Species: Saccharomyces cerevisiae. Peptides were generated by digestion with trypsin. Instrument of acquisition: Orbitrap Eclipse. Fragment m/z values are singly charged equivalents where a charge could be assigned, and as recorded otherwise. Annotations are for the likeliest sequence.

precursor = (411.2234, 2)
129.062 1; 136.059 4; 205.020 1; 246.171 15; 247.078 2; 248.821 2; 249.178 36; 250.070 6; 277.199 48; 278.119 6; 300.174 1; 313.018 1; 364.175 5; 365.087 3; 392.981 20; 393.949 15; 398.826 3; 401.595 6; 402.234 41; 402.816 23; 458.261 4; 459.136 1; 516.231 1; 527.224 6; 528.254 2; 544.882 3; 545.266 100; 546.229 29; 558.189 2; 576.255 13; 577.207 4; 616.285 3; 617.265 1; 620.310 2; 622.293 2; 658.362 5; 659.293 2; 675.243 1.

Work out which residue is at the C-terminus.
Lysine [K].

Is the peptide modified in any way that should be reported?
No.

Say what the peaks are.
458.26: y4; 658.36: y6 +LS; 364.18: b3 +YLS; 576.26: b5 +PD; 528.25: y5-NH3; 402.23: prec-H2O^2+

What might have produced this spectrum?
#1 YLSPDVK (confidence 98%)

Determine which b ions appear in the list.
b3 and b5.

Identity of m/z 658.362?
For m/z 658.362, the assignment is y6: the last 6 residues (LSPDVK), charge 1+.

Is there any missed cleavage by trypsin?
Count: 0.

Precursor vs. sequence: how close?
The theoretical m/z is 411.2238, which gives an error of -1.0 ppm.